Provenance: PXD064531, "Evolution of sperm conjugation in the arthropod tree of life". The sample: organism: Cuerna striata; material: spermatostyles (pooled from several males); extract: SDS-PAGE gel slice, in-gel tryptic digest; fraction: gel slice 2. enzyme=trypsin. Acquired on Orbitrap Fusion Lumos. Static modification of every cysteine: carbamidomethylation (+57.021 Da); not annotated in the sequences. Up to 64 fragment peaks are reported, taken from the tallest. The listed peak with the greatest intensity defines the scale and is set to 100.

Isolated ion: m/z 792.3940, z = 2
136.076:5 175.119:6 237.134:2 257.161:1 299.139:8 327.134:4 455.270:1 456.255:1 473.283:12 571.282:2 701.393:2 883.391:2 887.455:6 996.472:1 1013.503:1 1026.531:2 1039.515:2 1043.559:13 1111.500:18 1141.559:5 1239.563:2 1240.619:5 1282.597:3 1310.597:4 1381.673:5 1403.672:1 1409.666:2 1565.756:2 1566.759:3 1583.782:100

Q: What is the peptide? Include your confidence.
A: YYVDRGELDQAVR
Conf.: 99%

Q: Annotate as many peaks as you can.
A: 136.076 imm Y, 175.119 y1, 257.161 y2-NH3, 299.139 a2, 327.134 b2, 455.270 y4-H2O, 456.255 y4-NH3, 473.283 y4, 571.282 y5-NH3, 701.393 y6, 883.391 b7, 887.455 y8, 996.472 b8, 1026.531 y9-NH3, 1043.559 y9, 1111.500 b9, 1141.559 y10-NH3, 1239.563 b10, 1240.619 y11-NH3, 1282.597 a11, 1310.597 b11, 1381.673 a12, 1409.666 b12, 1583.782 p

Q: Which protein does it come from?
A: MICOS complex subunit MIC60 (g.31309, A0A1B6GI26, Cuerna arida), residues 54 to 66.

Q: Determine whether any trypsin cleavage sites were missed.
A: Total missed: 1 (after R5).